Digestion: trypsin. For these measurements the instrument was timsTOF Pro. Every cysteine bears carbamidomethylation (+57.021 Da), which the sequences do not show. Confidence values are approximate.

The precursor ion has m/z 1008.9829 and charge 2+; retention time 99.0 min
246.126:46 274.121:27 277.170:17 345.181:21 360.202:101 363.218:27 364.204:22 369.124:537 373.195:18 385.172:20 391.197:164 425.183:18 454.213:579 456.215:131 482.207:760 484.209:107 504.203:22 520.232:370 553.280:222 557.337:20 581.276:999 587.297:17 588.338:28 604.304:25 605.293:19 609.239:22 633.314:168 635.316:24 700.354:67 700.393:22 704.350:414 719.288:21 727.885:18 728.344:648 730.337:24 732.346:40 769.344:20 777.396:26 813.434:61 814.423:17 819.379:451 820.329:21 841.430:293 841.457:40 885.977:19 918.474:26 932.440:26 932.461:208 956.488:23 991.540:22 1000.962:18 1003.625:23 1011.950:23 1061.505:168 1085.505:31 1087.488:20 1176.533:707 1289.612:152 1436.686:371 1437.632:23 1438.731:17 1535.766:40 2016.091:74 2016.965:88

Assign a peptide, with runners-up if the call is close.
1. [Gln->pyro-Glu]-QPCIVFIDEIDALCGQR | 99%

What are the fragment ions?
ion	m/z
y3	360.20
y4	520.23
y5	633.31
y6	704.35
y7	819.38
y8	932.46
y9	1061.51
y10	1176.53
y11	1289.61
y12	1436.69
y13	1535.77
b3	369.12
b4	482.21
b5	581.28
b6	728.34
b7	841.43
b9	1085.51
a4	454.21
a5	553.28
a6	700.35
a7	813.43
p	2016.97
int(CI-CO)	246.13
int(CI)	274.12

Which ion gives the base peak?
Identity of m/z 581.276: b5 - the first 5 residues (QPCIV), charge 1+.

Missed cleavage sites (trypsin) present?
The peptide contains none.

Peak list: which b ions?
b3, b4, b5, b6, b7 and b9.

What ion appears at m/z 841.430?
At m/z 841.430 the ion is b7, which denotes the first 7 residues (QPCIVFI), charge 1+.